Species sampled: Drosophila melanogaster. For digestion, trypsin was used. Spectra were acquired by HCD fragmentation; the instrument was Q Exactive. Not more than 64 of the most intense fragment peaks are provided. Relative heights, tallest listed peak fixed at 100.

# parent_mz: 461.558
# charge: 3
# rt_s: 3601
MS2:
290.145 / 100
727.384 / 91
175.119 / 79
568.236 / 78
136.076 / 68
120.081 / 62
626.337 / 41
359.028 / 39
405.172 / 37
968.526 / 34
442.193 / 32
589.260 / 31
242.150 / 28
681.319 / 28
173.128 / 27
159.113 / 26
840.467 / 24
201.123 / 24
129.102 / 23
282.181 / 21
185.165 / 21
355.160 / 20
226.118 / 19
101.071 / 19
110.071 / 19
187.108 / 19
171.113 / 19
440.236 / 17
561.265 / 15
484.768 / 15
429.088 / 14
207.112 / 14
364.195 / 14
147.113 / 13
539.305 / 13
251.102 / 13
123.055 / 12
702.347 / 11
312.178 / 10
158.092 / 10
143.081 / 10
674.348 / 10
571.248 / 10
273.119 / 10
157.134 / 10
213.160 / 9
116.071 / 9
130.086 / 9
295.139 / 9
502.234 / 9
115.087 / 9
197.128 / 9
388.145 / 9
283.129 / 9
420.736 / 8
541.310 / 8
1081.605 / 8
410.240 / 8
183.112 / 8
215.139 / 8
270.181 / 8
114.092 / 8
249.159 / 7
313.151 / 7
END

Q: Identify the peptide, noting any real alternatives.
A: SPQEFIIYDDR [99%]

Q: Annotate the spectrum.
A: 101.071 immonium Q, 120.081 immonium F, 136.076 immonium Y, 158.092 y1-17, 175.119 y1, 226.118 int PQ, 273.119 y2-17, 290.145 y2, 295.139 b3-18, 313.151 b3, 355.160 int PQE, 388.145 y3-17, 405.172 y3, 442.193 b4, 561.265 a5, 568.236 y4, 571.248 b5-18, 589.260 b5, 674.348 a6, 681.319 y5, 702.347 b6

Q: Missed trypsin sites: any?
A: No missed cleavages.